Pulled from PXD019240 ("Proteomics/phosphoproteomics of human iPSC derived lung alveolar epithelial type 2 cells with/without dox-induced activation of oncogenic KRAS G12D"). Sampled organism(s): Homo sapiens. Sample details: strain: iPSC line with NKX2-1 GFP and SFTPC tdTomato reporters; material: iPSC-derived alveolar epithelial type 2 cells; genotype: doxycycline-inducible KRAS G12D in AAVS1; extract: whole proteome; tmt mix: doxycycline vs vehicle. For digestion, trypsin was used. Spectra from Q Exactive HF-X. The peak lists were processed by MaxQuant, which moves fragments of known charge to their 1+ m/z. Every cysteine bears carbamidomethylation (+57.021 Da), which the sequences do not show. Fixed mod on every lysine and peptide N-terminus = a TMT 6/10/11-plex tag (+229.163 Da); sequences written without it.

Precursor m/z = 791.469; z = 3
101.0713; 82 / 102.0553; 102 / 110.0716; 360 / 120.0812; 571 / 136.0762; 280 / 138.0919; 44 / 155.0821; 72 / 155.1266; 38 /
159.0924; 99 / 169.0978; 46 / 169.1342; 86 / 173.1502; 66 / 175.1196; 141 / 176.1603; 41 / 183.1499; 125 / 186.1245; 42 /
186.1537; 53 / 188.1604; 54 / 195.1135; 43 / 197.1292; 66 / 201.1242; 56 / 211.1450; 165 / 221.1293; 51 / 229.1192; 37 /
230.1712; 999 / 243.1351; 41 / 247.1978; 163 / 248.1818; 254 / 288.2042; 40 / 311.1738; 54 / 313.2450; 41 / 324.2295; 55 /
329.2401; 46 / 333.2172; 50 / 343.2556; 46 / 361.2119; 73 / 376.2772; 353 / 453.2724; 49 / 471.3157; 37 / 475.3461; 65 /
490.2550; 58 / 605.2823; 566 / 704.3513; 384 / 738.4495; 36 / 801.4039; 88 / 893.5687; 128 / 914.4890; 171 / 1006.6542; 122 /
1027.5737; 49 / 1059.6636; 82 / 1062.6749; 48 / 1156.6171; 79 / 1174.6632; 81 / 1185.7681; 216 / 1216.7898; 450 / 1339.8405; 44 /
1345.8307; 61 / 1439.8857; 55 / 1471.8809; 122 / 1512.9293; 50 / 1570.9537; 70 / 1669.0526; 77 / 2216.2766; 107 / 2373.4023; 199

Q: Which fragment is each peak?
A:
376.2772: y1
893.5687: y3
1006.6542: y4
1216.7898: y6
1345.8307: y7
1669.0526: y10
361.2119: b1
490.2550: b2
605.2823: b3
704.3513: b4
801.4039: b5
914.4890: b6
1027.5737: b7
1156.6171: b8
333.2172: a1
324.2295: internal-PLL
453.2724: internal-PLLE
102.0553: Imm-E
230.1712: tag ion

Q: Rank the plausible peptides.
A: MEDVPLLEPLICKK [99%]

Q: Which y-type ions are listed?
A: y1, y3, y4, y6, y7 and y10.

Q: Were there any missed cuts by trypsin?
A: 1; cleavage was missed after K13.